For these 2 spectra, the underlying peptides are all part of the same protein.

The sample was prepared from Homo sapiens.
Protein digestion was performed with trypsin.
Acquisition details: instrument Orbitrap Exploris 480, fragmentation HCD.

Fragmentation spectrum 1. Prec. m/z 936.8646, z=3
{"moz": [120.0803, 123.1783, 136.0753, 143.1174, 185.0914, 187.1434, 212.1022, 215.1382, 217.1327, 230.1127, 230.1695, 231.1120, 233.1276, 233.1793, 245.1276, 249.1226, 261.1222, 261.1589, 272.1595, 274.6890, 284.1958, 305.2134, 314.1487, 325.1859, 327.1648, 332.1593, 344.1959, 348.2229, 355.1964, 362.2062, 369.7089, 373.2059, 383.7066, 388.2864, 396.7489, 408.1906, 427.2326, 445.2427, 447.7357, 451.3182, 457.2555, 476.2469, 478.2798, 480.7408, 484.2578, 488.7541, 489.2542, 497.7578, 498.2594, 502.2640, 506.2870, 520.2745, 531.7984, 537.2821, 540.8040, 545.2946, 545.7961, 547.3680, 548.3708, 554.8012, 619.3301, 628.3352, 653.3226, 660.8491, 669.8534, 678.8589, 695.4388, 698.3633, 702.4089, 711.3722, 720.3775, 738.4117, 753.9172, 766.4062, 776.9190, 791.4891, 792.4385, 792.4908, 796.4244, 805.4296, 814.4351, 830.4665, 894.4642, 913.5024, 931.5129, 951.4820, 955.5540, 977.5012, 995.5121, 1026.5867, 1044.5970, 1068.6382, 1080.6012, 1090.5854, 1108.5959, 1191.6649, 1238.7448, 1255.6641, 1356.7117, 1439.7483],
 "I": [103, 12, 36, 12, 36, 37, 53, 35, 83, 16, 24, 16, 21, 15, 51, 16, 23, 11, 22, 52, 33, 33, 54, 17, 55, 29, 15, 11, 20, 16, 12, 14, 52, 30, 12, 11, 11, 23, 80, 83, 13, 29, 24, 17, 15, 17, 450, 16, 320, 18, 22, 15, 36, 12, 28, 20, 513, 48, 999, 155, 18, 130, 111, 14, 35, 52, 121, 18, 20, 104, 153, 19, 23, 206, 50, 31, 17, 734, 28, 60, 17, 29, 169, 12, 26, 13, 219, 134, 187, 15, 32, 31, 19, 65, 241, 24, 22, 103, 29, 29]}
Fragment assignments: y1 +K[+304.2071] = 451.3182, y2 +P = 548.3708, y2++ = 274.6890, y3 +F = 695.4388, y3++ = 348.2229, y4 +P = 792.4908, y4++ = 396.7489, y5 +Y = 955.5540, y5++ = 478.2798, y6 +L = 1068.6382, y8 +GL = 1238.7448, b2 +[+304.2071]-SN = 506.2870, b3 +M[+15.9949] = 653.3226, b4 +I = 766.4062, b5 +Q = 894.4642, b6 +T = 995.5121, b7 +I = 1108.5959, b8 +F = 1255.6641, b9 +T = 1356.7117, b4-CH4SO = 702.4089, b5-CH4SO = 830.4665, b6-CH4SO = 931.5129, b6-H2O = 977.5012, b7-CH4SO = 1044.5970, b7-H2O = 1090.5854, b8-CH4SO = 1191.6649, b10-H2O = 1439.7483, a4 = 738.4117, a7 = 1080.6012, int. TI-CO = 187.1434, int. QT-H2O = 212.1022, int. TI = 215.1382, int. PF-CO = 217.1327, int. QT = 230.1127, int. FT-H2O = 231.1120, int. YP-CO = 233.1276, int. PF = 245.1276, int. FT = 249.1226, int. YP = 261.1222, int. IF = 261.1589, int. TIG = 272.1595, int. IGL = 284.1958, int. TIF-H2O = 344.1959, int. TIF = 362.2062, int. TTIG = 373.2059, int. YPF = 408.1906, imm. F = 120.0803, imm. Y = 136.0753, whole tag = 305.2134
Shortlist:
1. [+304.2071]-SNM[+15.9949]IQTIFTTIGLLYPFPK[+304.2071] | 99%

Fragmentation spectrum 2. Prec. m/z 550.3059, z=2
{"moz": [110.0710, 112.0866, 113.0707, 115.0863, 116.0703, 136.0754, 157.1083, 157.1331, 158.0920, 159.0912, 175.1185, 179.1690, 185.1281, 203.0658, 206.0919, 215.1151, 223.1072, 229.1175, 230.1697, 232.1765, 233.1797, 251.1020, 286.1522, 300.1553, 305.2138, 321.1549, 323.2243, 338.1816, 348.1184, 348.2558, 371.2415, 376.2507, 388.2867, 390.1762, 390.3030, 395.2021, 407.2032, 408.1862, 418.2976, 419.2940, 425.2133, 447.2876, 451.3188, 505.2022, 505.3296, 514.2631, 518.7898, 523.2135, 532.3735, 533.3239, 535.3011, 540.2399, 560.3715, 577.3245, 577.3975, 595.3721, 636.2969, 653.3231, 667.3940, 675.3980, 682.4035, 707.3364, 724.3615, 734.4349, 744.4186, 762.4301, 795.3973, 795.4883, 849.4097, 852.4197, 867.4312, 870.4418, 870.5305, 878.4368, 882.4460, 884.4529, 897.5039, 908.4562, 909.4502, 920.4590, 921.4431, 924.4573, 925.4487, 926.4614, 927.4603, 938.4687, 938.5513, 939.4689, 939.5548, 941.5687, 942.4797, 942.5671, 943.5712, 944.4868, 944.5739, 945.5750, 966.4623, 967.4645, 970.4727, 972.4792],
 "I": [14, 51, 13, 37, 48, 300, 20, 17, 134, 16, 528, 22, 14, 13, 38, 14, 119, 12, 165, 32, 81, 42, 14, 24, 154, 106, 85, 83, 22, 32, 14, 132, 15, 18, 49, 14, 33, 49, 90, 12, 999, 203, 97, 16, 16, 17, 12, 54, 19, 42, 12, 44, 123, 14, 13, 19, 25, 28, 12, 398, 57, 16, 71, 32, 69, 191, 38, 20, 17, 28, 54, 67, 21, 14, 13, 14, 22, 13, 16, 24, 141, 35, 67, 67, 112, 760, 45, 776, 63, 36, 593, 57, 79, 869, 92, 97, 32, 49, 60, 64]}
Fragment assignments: y1 +R = 175.1185, y2 +Y = 338.1816, y3 +S = 425.2133, y4 +D = 540.2399, y5 +I = 653.3231, y6 +A = 724.3615, b1 +[+304.2071]-A = 376.2507, b2 +A = 447.2876, b3 +I = 560.3715, b4 +D = 675.3980, b5 +S = 762.4301, y1-H2O = 157.1083, y1-NH3 = 158.0920, y2-NH3 = 321.1549, y3-H2O = 407.2032, y3-NH3 = 408.1862, y4-NH3 = 523.2135, y5-NH3 = 636.2969, y6-NH3 = 707.3364, b5-H2O = 744.4186, a1 = 348.2558, a2 = 419.2940, a3 = 532.3735, a5 = 734.4349, int. AID = 300.1553, imm. R-NH3 = 112.0866, imm. Y = 136.0754, whole tag = 305.2138
Shortlist:
1. [+304.2071]-AAIDSYR | 99%

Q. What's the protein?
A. Tenascin (TNC, P24821).